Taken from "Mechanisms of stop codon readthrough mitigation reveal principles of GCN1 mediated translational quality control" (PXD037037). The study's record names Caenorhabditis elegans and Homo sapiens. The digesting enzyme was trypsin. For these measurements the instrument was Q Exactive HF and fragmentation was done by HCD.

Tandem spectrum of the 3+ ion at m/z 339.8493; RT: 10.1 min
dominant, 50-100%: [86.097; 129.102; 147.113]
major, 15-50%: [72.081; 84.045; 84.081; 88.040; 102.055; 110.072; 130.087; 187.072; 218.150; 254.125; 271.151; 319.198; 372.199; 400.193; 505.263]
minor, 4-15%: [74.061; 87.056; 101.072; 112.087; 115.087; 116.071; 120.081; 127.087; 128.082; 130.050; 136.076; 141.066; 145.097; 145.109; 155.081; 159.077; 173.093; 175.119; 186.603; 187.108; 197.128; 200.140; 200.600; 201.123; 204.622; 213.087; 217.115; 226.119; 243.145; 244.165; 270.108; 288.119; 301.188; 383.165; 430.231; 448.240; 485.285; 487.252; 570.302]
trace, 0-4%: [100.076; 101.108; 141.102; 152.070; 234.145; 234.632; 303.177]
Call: NRELGETAK
Estimated probability: 0.99
Mods: none | Formula: C41H72N14O16 | Calculated mass: 1016.5251 Da | Matched intensity: 76% | Backbone bonds with an ion: 7 of 8 | Precursor neutral mass: 1016.526 Da | Residues the ladder does not order: N1-R2
Identified fragments: 74.061 y1++ | 84.045 imm E-H2O | 84.081 imm K-NH3 | 86.097 imm L/I | 87.056 a1 | 101.108 imm K | 102.055 imm E | 112.087 imm R-NH3 | 129.102 y1-H2O | 130.087 y1-NH3 | 145.097 int(TA-CO) | 147.113 y1 | 155.081 int(TA-H2O) | 159.077 int(GE-CO) | 173.093 int(TA) | 187.072 int(GE) | 200.140 y2-H2O | 200.600 b3++ | 201.123 y2-NH3 | 218.150 y2 | 254.125 b2-NH3 | 270.108 int(GET-H2O) | 271.151 b2 | 288.119 int(GET) | 301.188 y3-H2O | 319.198 y3 | 372.199 a3 | 383.165 b3-NH3 | 400.193 b3 | 430.231 y4-H2O | 448.240 y4 | 487.252 y5-H2O | 505.263 y5 | 570.302 b5